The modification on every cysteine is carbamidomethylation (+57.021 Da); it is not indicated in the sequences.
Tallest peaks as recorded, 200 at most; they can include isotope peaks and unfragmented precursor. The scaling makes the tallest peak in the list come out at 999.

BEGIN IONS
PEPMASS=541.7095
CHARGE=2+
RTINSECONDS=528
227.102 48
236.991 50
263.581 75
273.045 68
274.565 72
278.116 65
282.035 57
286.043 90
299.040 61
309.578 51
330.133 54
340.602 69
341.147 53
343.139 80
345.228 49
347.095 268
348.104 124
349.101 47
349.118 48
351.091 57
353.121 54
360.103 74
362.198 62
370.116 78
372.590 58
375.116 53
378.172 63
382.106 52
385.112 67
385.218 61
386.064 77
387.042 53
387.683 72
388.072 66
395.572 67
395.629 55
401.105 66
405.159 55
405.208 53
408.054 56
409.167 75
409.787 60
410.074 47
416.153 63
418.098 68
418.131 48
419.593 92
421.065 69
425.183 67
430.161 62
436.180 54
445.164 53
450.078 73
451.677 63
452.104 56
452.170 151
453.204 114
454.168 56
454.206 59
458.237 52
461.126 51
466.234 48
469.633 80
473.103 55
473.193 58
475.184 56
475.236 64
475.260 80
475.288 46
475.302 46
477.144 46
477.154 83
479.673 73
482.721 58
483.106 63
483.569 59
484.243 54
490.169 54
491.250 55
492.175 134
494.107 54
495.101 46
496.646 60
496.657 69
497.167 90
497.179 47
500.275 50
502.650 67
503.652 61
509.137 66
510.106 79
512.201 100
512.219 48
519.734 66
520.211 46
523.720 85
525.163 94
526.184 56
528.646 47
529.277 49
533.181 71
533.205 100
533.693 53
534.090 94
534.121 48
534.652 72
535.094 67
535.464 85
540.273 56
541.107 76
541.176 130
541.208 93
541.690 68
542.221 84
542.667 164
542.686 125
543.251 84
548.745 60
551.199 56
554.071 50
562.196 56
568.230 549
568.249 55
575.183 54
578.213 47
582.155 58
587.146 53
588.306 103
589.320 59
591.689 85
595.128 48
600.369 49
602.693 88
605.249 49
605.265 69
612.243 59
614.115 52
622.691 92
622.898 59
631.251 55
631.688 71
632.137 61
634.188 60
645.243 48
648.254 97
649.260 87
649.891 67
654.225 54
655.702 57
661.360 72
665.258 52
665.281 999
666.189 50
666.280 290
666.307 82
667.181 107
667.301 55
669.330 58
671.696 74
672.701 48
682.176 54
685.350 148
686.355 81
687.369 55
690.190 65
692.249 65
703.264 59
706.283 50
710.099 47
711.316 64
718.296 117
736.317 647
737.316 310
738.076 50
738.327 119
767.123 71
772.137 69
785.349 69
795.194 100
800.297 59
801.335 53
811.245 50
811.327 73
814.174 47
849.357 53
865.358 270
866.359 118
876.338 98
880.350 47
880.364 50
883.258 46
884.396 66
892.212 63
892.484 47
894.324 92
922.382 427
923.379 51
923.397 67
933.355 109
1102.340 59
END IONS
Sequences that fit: {"CGEAPDYDR": "99%"}
Modified residues: only the fixed ones
Molecular formula: C43H63N13O18S
Theoretical neutral mass: 1081.4135 Da
Error: -8.3 ppm
Bond coverage: 6 of 8
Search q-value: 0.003
Measured neutral mass: 1081.404 Da
Order not fixed by the main ion series: Y7-R9
Marked peaks: 665.281 y5; 736.317 y6; 568.230 y4; 922.382 y8; 737.316 y6 isotope; 666.280 y5 isotope; 865.358 y7; 347.095 b3; 866.359 y7 isotope; 453.204 y3; 648.254 y5-NH3; 454.206 y3 isotope; 551.199 y4-NH3; 436.180 y3-NH3; 923.379 y8 isotope; 418.131 b4; 497.179 b5-H2O

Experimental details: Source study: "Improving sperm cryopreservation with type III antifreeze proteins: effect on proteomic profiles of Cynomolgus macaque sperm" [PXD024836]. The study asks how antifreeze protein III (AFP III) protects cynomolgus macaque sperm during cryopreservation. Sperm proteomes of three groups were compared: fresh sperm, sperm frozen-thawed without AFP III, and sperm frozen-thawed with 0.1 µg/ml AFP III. Experimental condition: organism: Macaca fascicularis; material: sperm. Proteins were subjected to digestion with trypsin. Source instrument: timsTOF Pro.